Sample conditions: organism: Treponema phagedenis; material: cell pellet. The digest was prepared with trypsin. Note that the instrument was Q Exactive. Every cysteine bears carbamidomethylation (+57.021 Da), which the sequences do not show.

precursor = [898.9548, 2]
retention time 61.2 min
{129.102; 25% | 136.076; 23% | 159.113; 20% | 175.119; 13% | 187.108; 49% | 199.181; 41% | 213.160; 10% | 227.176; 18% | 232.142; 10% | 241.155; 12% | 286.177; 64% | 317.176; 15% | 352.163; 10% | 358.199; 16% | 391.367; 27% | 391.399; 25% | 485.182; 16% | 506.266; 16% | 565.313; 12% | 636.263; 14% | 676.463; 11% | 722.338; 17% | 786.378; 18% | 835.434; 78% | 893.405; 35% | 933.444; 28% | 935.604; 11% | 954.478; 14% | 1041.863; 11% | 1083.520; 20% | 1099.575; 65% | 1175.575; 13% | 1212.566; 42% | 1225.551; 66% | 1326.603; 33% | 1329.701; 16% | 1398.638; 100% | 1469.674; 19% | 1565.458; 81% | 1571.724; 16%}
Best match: IITAWEEQNFYAVGR, high, 99%
Molecular formula: C83H121N21O24; Calculated monoisotopic mass: 1795.8893 Da; Matched intensity: 33%; Protein match: Lipoprotein (TPHV1_10068, A0A0B7GTU2)
Ion assignments: 1398.638 = y11; 286.177 = int(ITA); 1212.566 = y10; 199.181 = a2; 136.076 = imm(Y); 1083.520 = y9; 1469.674 = y12; 227.176 = b2; 954.478 = y8; 175.119 = y1; 565.313 = y5; 232.142 = y2